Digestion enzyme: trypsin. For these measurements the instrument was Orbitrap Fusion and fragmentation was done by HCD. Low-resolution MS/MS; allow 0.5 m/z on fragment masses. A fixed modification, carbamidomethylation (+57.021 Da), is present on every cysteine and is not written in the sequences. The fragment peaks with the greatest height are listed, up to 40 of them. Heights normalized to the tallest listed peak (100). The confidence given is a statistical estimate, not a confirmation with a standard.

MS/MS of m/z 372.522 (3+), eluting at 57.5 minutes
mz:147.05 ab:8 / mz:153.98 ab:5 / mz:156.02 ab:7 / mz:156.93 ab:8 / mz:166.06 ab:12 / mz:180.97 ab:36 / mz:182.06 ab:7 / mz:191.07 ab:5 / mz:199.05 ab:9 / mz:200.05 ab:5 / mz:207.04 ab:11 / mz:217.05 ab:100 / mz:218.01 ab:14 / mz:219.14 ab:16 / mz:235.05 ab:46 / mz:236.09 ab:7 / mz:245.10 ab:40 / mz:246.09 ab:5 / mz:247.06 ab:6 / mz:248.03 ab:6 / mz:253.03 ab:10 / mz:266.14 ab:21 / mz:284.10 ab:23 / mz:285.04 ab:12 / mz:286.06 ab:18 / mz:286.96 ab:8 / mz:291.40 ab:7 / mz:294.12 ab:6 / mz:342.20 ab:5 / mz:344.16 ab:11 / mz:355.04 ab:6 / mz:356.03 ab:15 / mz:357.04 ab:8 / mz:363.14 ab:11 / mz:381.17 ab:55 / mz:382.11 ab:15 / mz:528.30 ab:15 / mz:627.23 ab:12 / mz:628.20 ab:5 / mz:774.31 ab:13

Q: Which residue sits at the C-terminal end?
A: K = lysine.

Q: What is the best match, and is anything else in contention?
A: DEPFVFPHK
Confidence: 99%

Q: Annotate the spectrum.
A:
- y1, 147.05
- y2, 284.10
- y3, 381.17
- y3++, 191.07
- y4, 528.30
- y5, 627.23
- y6, 774.31
- y7+++, 291.40
- b3, 342.20
- y2-H2O, 266.14
- y3-H2O, 363.14
- a2, 217.05
- b2 or b4++, 245.10
- y3 13C, 382.11
- y5 13C, 628.20

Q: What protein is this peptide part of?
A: N-acetyl-gamma-glutamyl-phosphate reductase (argC, D6GTX7), residues 272 to 280.

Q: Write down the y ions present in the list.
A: y1, y2, y3, y4, y5, y6 and y7.

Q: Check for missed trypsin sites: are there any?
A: The peptide contains none.

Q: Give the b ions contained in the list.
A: b3.